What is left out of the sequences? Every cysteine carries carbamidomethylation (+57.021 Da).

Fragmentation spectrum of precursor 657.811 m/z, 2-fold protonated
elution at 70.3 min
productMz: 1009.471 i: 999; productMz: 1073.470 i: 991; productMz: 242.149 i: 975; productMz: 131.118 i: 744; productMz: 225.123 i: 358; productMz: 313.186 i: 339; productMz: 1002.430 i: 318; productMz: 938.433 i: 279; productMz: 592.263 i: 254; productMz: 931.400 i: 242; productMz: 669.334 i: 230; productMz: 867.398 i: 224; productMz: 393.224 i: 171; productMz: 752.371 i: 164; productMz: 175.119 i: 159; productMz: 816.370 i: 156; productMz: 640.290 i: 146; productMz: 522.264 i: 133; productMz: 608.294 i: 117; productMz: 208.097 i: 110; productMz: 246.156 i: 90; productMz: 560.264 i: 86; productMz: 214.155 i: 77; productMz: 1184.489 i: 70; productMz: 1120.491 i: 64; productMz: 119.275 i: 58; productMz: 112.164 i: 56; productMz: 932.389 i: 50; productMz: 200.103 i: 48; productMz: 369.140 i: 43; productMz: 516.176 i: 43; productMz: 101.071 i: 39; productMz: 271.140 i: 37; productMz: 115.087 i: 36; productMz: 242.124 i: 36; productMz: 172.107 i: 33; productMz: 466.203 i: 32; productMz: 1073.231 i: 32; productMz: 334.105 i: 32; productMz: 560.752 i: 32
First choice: LQAADM(+15.99)FEFAR [0.99]
Modifications: oxidation on M6 | Chemical formula: C58H87N15O18S | Explained intensity: 79% | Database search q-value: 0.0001 | Order not shown by the fragments: L1-Q2
Peak annotations: y1 175.119; y2 246.156; y3 393.224; y4 522.264; y5 669.334; y6 816.370; y7 931.400; y7^2 466.203; y8 1002.430; y9 1073.470; b2 242.149; b3 313.186; y6-CH4SO 752.371; y7-CH4SO 867.398; y8-CH4SO 938.433; y9-CH4SO 1009.471; y10-H2O^2 592.263; b2-NH3 225.123; a2 214.155; int QA-CO 172.107; int QA 200.103; int QAA 271.140; int ADM(+15.99) 334.105; immonium Q 101.071

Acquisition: The material is from Marchantia polymorpha. Recorded for this sample: run type: fraction series; material: thallus with rhizoids; pooled conditions: Tak-1, Tak-2, Mpfer-1, Mpmri-1; extract: strong cation exchange fractionation; fraction: SCX fraction 6. Digestion was done with trypsin. Mass spectrometer: Q Exactive Plus. Fragmentation method: HCD.